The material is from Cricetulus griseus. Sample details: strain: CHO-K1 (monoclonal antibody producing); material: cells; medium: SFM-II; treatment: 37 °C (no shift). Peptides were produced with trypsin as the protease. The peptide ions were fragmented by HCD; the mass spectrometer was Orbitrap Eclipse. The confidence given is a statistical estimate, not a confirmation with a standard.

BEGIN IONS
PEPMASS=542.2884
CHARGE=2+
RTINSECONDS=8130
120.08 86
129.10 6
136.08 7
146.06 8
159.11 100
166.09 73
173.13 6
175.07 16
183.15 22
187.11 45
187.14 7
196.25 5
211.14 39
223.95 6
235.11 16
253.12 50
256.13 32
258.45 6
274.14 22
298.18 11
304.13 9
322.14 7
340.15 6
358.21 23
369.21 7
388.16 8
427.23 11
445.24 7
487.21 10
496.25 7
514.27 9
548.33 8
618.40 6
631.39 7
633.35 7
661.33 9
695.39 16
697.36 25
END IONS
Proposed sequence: SVSLPIFSSF (99%)
Modified residues: none | Elemental formula: C52H78N10O15 | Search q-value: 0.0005 | Protein's organism: Cricetulus griseus | Observed mass: 1082.562 Da | Specificity: one end was not made by the enzyme | Order not shown by the fragments: S1-V2, P5-I6
Interpreted peaks:
m/z 166.09: y1+
m/z 253.12: y2+
m/z 340.15: y3+
m/z 487.21: y4+
m/z 697.36: y6+
m/z 187.11: b2+
m/z 274.14: b3+
m/z 235.11: y2-H2O+
m/z 322.14: y3-H2O+
m/z 256.13: b3-H2O+
m/z 369.21: b4-H2O+
m/z 159.11: a2+
m/z 175.07: internal-SS
m/z 183.15: internal-LP-CO
m/z 211.14: internal-LP
m/z 298.18: internal-SLP
m/z 358.21: internal-PIF
m/z 120.08: imm. F